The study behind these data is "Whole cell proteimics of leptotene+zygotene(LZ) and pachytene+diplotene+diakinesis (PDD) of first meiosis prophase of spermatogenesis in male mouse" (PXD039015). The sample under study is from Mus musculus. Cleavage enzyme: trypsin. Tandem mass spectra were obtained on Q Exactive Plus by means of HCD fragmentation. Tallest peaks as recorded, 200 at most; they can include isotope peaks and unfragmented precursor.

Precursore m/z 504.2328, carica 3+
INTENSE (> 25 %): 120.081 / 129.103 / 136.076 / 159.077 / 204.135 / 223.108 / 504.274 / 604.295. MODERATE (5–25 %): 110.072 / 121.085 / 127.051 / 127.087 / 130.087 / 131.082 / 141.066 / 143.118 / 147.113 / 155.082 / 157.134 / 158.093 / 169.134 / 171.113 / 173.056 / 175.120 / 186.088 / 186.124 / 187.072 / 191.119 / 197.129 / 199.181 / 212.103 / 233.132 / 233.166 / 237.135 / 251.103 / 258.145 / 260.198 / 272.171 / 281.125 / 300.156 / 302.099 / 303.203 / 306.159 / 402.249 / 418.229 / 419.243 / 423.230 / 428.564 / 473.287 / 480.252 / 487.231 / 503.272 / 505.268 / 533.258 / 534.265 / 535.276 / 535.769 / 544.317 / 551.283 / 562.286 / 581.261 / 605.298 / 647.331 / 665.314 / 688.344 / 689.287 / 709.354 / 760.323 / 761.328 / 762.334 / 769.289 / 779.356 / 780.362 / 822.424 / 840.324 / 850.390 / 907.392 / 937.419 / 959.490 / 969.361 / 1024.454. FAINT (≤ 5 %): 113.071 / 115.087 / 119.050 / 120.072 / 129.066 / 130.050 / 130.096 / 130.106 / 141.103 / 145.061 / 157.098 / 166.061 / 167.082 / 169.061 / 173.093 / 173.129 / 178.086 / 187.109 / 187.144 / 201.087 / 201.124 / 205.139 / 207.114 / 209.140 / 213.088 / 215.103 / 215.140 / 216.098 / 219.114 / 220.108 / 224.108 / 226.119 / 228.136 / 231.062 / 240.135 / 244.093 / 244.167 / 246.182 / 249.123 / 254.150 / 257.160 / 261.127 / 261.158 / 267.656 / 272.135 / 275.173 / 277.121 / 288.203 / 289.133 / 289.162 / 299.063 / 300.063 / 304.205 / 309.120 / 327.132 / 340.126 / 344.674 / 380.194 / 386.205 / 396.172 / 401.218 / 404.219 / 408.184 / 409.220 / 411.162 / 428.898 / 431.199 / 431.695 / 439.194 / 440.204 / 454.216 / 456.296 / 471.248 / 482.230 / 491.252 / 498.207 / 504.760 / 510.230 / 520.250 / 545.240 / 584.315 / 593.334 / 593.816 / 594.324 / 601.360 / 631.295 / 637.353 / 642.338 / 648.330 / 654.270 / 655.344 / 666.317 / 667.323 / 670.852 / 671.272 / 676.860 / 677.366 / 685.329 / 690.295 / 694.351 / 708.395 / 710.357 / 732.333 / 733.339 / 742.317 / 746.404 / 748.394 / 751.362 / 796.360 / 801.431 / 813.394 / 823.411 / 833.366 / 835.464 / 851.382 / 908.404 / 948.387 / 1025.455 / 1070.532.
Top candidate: SYVHSDAFADDVGK
Probability correct: 99%
Could also be: n/a
Modified residues: none | Molecular formula: C66H95N17O24 | Precursor error: +2.0 ppm | Cleavages seen: 12 of 13 | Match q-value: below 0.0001 | Neutral mass: 1509.677 Da | Residues the ladder does not order: S1-Y2
Fragment annotation: 110.072 [imm. H] | 120.081 [imm. F] | 121.085 [imm. F M+1] | 129.103 [y1-H2O] | 130.087 [y1-NH3] | 136.076 [imm. Y] | 147.113 [y1] | 186.124 [y2-H2O] | 187.109 [y2-NH3] | 204.135 [y2] | 205.139 [y2 M+1] | 223.108 [a2] | 251.103 [b2] | 302.099 [internal ADD] | 303.203 [y3] | 304.205 [y3 M+1] | 340.126 [internal HSD] | 411.162 [internal HSDA] | 418.229 [y4] | 439.194 [internal VHSD] | 487.231 [b4] | 533.258 [y5] | 581.261 [y11(2+)] | 604.295 [y6] | 605.298 [y6 M+1] | 654.270 [b12(2+)] | 671.272 [b6-H2O] | 689.287 [b6] | 690.295 [b6 M+1] | 732.333 [a7] | 733.339 [a7 M+1] | 742.317 [b7-H2O] | 751.362 [y7] | 760.323 [b7] | 761.328 [b7 M+1] | 762.334 [b7 M+2] | 907.392 [b8] | 937.419 [y9] | 1024.454 [y10] | 1025.455 [y10 M+1]